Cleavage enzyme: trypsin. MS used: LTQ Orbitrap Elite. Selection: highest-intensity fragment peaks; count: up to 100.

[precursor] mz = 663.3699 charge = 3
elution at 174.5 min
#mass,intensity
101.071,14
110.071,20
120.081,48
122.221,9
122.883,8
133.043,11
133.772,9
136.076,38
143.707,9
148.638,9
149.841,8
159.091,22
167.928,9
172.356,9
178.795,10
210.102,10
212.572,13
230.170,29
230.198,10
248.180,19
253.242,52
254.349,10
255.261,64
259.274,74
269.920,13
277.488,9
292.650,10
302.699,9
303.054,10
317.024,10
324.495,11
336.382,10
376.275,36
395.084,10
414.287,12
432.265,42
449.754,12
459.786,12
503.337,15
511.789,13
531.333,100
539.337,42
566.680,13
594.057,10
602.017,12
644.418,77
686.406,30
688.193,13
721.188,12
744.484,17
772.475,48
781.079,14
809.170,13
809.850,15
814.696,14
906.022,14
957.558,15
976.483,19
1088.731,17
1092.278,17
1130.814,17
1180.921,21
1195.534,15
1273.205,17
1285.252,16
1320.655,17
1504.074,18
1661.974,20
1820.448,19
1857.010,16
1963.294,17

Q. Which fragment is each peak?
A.
ion	m/z
y1	376.275
y2	539.337
y3	686.406
b2	432.265
b3	531.333
b4	644.418
b5	772.475
a3	503.337
a5	744.484
Q immonium	101.071
F immonium	120.081
C(cam) immonium	133.043
Y immonium	136.076
intact tag	230.170

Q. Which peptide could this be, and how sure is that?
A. {"[TMT6plex]-TTVIQQLC[Carbamidomethyl]EFYK[TMT6plex]": "99%"}

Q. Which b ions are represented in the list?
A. b2, b3, b4 and b5.